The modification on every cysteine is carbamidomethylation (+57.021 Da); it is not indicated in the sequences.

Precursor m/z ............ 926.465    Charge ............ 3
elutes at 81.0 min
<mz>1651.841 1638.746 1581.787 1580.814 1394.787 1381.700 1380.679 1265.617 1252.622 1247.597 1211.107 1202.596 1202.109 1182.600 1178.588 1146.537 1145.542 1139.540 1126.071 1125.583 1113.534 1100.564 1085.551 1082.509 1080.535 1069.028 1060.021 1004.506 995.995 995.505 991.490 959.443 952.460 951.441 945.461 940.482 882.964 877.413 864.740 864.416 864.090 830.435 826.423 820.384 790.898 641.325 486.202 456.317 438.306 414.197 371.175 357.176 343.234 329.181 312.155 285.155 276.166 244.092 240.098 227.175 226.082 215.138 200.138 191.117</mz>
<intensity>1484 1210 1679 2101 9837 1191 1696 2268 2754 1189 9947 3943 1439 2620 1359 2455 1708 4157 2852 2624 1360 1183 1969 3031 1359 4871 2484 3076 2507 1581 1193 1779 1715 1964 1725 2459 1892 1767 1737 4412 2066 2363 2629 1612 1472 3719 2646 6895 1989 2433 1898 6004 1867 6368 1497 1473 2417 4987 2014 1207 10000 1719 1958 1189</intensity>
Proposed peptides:
1. [Acetyl]-SNIGNLEQDIASLQLGHDGSHTTTVK	99%
Mods: acetylation on the N-terminus
Formula: C116H189N35O44
Calculated monoisotopic mass: 2776.3628 Da
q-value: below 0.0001
Protein's organism: Nasonia vitripennis
Residues whose order the peaks leave open: S1-N2, N5-L6, S12-L13, G16-H17, G19-K26
Fragment annotation:
226.082: b_2-H2O
1211.107: y_23(2+)
329.181: a_3
357.176: b_3
244.092: b_2
1069.028: y_20(2+)
1139.540: y_11
1202.596: y_23-NH3(2+)
641.325: b_6
1004.506: y_19(2+)
1252.622: y_12
826.423: y_16(2+)
1182.600: y_22(2+)
995.995: y_19-NH3(2+)
1060.021: y_20-H2O(2+)
940.482: y_18(2+)
414.197: b_4
830.435: y_8
882.964: y_17(2+)
945.461: y_9
1380.679: y_13
995.505: y_19-H2O(2+)
1651.841: y_16
285.155: internal-NIG
790.898: y_15(2+)

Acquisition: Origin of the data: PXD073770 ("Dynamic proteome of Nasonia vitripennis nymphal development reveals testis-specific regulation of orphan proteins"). The sample under study is from Nasonia vitripennis. Digestion protease: trypsin. Instrument | Q Exactive HF.